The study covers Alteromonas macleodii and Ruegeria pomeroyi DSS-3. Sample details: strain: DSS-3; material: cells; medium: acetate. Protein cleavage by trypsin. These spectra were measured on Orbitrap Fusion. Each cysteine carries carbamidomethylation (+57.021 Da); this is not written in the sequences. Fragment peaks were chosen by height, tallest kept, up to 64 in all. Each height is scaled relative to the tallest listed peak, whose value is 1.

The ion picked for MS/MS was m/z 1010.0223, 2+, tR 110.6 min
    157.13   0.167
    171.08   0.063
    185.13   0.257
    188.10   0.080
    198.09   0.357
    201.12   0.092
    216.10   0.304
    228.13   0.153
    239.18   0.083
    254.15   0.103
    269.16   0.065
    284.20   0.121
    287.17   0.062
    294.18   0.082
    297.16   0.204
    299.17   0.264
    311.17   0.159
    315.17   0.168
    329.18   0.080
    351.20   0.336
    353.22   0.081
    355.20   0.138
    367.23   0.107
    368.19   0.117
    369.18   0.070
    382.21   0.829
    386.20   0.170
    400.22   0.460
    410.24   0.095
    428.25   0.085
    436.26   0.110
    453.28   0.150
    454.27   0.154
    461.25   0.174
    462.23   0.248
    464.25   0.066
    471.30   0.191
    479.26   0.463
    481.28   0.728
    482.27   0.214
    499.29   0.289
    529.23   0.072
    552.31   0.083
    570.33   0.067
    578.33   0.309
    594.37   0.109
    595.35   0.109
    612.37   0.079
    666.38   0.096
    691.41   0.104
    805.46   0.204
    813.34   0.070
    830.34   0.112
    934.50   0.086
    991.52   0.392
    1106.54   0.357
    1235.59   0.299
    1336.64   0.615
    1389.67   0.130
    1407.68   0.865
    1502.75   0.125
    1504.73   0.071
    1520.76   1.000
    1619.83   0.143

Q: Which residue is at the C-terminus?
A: Lysine, i.e. K.

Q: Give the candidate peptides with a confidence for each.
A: ALNTVIATEDGENLVQGFK - almost certain

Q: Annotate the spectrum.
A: a2 at 157.13 | b2 at 185.13 | int. NT-CO at 188.10 | int. NT-H2O at 198.09 | int. TV at 201.12 | int. NT at 216.10 | int. LN at 228.13 | int. VIA at 284.20 | y2 at 294.18 | int. NTV-H2O at 297.16 | b3 at 299.17 | int. LNT-H2O at 311.17 | int. NTV at 315.17 | int. LNT at 329.18 | y3 at 351.20 | b4-H2O at 382.21 | b4 at 400.22 | int. LNTV at 428.25 | y4-H2O at 461.25 | y4-NH3 at 462.23 | a5 at 471.30 | y4 at 479.26 | b5-H2O at 481.28 | b5 at 499.29 | y5 at 578.33 | b6-NH3 at 595.35 | b6 at 612.37 | b7-NH3 at 666.38 | y6 at 691.41 | y7 at 805.46 | y8 at 934.50 | y9 at 991.52 | y10 at 1106.54 | y11 at 1235.59 | y12 at 1336.64 | y13-H2O at 1389.67 | y13 at 1407.68 | y14-H2O at 1502.75 | y14 at 1520.76 | y15 at 1619.83

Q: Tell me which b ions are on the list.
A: b2, b3, b4, b5 and b6.

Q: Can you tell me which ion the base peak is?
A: For m/z 1520.76, the assignment is y14: the last 14 residues (IATEDGENLVQGFK), charge 1+.

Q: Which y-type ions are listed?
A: y2, y3, y4, y5, y6, y7, y8, y9, y10, y11, y12, y13, y14 and y15.